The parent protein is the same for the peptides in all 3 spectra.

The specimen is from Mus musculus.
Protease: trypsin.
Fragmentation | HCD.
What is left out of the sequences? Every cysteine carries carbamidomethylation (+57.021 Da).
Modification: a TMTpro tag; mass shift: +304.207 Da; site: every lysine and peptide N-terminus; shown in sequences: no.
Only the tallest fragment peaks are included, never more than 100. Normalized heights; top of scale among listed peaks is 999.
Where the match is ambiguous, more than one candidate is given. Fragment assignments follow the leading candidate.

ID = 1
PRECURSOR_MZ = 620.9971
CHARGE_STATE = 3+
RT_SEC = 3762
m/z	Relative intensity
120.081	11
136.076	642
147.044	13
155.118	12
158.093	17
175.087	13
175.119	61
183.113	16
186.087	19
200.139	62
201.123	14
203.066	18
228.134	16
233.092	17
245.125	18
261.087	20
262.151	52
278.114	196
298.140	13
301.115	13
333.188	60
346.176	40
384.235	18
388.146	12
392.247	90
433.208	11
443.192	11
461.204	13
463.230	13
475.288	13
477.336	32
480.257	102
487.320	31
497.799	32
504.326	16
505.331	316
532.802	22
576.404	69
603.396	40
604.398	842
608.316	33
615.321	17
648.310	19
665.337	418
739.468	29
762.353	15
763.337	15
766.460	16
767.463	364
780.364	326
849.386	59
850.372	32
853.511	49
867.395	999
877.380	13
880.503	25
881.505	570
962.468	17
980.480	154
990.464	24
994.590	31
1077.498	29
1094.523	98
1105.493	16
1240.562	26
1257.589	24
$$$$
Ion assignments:
  175.119 y1
  262.151 y2
  333.188 y3
  480.257 y4
  608.316 y5
  665.337 y6
  780.364 y7
  867.395 y8
  980.480 y9
  1094.523 y10
  1257.589 y11
  392.247 b1
  505.331 b2
  604.398 b3
  767.463 b4
  881.505 b5
  994.590 b6
  158.093 y1-NH3
  245.125 y2-NH3
  463.230 y4-NH3
  648.310 y6-NH3
  762.353 y7-H2O
  763.337 y7-NH3
  849.386 y8-H2O
  850.372 y8-NH3
  962.468 y9-H2O
  1077.498 y10-NH3
  1240.562 y11-NH3
  487.320 b2-H2O
  477.336 a2
  576.404 a3
  739.468 a4
  853.511 a5
  615.321 precursor-NH3³⁺
  183.113 int IS-H2O
  186.087 int GQ
  200.139 int NI-CO
  201.123 int IS
  203.066 int SD
  228.134 int NI
  278.114 int YN
  301.115 int DGQ
  388.146 int SDGQ
  120.081 F immonium
  136.076 Y immonium
Candidates, best first:
- SLVYNISDGQFASR [secure, 99%]

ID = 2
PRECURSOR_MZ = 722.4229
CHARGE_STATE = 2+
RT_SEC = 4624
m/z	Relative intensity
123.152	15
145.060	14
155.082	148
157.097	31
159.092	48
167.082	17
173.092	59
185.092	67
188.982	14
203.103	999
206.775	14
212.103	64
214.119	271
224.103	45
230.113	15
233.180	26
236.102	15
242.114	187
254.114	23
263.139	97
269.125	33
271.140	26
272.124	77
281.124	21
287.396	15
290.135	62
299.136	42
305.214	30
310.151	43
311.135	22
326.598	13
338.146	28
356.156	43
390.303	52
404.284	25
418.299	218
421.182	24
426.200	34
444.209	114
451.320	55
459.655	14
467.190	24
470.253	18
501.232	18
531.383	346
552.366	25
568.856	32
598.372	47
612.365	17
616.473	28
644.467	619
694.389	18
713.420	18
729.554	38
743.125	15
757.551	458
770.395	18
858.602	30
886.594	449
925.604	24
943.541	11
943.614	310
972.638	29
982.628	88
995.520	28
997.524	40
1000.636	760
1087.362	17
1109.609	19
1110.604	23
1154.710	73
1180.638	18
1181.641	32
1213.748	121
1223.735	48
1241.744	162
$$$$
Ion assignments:
  203.103 y2
  290.135 y3
  444.209 y5
  501.232 y6
  418.299 b1
  531.383 b2
  644.467 b3
  757.551 b4
  886.594 b5
  943.614 b6
  1000.636 b7
  1154.710 b9
  1241.744 b10
  185.092 y2-H2O
  272.124 y3-H2O
  426.200 y5-H2O
  925.604 b6-H2O
  982.628 b7-H2O
  1223.735 b10-H2O
  390.303 a1
  616.473 a3
  729.554 a4
  858.602 a5
  972.638 a7
  1213.748 a10
  713.420 precursor-H2O²⁺
  145.060 int GS
  155.082 int GP
  212.103 int GGP
  224.103 int PGS-H2O
  242.114 int PGS
  269.125 int GGPG
  299.136 int GPGS
  305.214 tag ion
Candidates, best first:
- LLLLEGGPGSPS [secure, 99%]

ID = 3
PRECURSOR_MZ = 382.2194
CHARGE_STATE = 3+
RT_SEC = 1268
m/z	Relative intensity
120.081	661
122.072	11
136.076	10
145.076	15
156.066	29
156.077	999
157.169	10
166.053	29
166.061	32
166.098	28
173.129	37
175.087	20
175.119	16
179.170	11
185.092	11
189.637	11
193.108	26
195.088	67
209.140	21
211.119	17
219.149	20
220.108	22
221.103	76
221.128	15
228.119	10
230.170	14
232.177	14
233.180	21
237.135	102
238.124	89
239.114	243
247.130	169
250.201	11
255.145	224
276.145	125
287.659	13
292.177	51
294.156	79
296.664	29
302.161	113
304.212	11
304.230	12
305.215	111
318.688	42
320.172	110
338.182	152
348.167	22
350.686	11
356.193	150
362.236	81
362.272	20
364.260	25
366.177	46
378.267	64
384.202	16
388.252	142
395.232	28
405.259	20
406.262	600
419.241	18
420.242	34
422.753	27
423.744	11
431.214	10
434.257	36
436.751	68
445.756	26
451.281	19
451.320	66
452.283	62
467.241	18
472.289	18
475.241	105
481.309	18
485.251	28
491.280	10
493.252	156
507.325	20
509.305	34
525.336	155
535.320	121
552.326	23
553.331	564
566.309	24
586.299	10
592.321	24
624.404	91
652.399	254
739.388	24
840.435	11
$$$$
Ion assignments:
  156.077 y1
  255.145 y2
  356.193 y3
  493.252 y4
  247.130 y4²⁺
  592.321 y5
  296.664 y5²⁺
  739.388 y6
  406.262 b1
  553.331 b2
  652.399 b3
  395.232 b4²⁺
  445.756 b5²⁺
  237.135 y2-H2O
  338.182 y3-H2O
  475.241 y4-H2O
  238.124 y4-H2O²⁺
  287.659 y5-H2O²⁺
  535.320 b2-H2O
  436.751 b5-H2O²⁺
  378.267 a1
  525.336 a2
  624.404 a3
  211.119 int HT-CO
  221.103 int HT-H2O
  239.114 int HT
  384.202 int FVH
  485.251 int FVHT
  120.081 F immonium
  305.215 tag ion
Candidates, best first:
- TFVHTVH [secure, 99%]

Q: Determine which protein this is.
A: HECT domain E3 ubiquitin protein ligase 4 (Hectd4, E9Q2E4).